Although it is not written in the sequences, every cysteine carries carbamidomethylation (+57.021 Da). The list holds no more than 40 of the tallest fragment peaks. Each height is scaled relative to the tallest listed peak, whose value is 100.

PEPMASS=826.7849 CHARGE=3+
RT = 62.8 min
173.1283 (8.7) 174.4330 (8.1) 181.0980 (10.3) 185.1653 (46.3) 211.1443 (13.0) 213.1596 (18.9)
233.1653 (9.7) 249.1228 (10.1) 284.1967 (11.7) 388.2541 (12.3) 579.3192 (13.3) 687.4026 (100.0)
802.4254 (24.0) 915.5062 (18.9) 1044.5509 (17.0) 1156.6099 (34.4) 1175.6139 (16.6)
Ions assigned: y3 +LQK (388.2541), y6 +PTT (687.4026), y7 +D (802.4254), y8 +L (915.5062), y9 +E (1044.5509), b2 +LV (213.1596), b3 +A (284.1967), b12-H2O (1156.6099), a2 (185.1653)
Peptide candidates:
* LVAVPHGNDIASLFELDPTTLQK | 90%
Formula: C112H180N28O35
Calculated mass: 2477.3166 Da
Mass error: +6.6 ppm
Intensity explained: 76%
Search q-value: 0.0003
Source protein: Inositol 1,4,5-trisphosphate-gated calcium channel ITPR3 (Itpr3, P70227)
Location: 354-376
Precursor neutral mass: 2477.333 Da

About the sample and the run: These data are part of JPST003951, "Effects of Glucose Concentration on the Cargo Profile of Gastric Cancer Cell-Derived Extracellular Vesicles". Sample: Mus musculus. Sample details: strain: GAN-KP gastric cancer cells; material: extracellular vesicles from conditioned medium. Proteins were cut into peptides with trypsin. The peptides were measured on Q Exactive.